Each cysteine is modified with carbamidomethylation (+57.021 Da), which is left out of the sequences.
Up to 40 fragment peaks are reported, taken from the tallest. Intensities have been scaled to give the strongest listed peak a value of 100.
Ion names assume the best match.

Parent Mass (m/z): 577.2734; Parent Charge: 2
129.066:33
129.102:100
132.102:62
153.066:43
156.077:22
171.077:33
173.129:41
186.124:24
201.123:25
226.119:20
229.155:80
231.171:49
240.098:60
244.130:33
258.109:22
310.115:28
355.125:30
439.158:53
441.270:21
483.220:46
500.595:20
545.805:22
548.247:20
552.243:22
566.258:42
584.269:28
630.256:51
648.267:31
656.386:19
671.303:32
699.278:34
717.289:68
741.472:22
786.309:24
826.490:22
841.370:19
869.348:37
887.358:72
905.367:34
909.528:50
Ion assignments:
| m/z | ion |
|---|---|
| 132.10 | y1+ +L |
| 231.17 | y2+ +V |
| 258.11 | b2+ +EQ |
| 648.27 | b5+ +DKM(ox) |
| 240.10 | b2-H2O+ |
| 355.13 | b3-H2O+ |
| 483.22 | b4-H2O+ |
| 584.27 | b5-CH4SO+ |
| 630.26 | b5-H2O+ |
| 671.30 | b6-CH4SO+ |
| 717.29 | b6-H2O+ |
| 905.37 | b8-H2O+ |
Possible peptides: {"EQDKM(ox)SSTVL": 0.90}
Formula: C46H80N12O20S; Monoisotopic mass: 1152.5333 Da; Explained intensity: 34%; Cleavages seen: 4 of 9; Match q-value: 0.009; From protein: Vitellogenin-6 (vit-6, P18948); Neutral mass: 1152.532 Da

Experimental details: The biological material was derived from Caenorhabditis elegans. The sample: strain: syp-4::ha(ie29); gfp::cosa-1(meIs8); genotype: HA-tagged SYP-4, GFP-tagged COSA-1; material: meiotic nuclei from germline; time: young adult (48 hours after L1); medium: peptone-enriched nematode growth medium with E. coli OP50; treatment: bait: anti-HA antibody (SYP-4::HA); extract: anti-HA immunoprecipitation, in-gel digestion. Protease for the digest: chymotrypsin.